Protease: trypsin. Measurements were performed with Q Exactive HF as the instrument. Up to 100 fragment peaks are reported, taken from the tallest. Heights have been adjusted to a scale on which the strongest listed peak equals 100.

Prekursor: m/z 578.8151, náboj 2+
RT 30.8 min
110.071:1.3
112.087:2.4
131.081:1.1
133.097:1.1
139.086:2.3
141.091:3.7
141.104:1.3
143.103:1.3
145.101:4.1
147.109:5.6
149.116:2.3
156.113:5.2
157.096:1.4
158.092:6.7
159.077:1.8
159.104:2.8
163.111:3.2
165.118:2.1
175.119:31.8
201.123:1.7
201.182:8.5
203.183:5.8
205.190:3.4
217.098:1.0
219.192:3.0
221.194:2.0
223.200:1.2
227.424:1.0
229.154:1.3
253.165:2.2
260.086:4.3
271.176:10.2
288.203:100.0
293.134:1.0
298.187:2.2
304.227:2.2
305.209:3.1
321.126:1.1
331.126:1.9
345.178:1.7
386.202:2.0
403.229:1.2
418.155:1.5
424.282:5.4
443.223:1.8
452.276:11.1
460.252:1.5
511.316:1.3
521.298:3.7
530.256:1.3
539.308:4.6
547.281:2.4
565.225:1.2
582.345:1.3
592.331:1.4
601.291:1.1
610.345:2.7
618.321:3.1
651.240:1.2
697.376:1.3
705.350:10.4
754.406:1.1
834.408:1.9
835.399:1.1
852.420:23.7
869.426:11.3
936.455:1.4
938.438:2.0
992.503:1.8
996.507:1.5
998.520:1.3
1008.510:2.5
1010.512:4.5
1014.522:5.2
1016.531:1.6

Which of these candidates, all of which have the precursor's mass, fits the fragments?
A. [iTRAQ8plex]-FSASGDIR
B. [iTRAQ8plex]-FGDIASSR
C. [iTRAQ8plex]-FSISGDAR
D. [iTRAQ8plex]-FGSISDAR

A - [iTRAQ8plex]-FSASGDIR.

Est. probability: 0.99
Annotated peaks:
288.203,y2
175.119,y1
869.426,b6
452.276,b1
705.350,y7
271.176,y2-NH3
158.092,y1-NH3
424.282,a1
539.308,b2
260.086,SGD internal
521.298,b2-H2O
305.209,tag ion
618.321,y6
610.345,b3
112.087,immonium R-NH3
547.281,y5
386.202,y3-NH3
331.126,ASGD internal
443.223,y4-NH3
159.077,SA internal
460.252,y4
592.331,b3-H2O
582.345,a3
697.376,b4
530.256,y5-NH3
511.316,a2
403.229,y3
754.406,b5
601.291,y6-NH3
131.081,SA-CO internal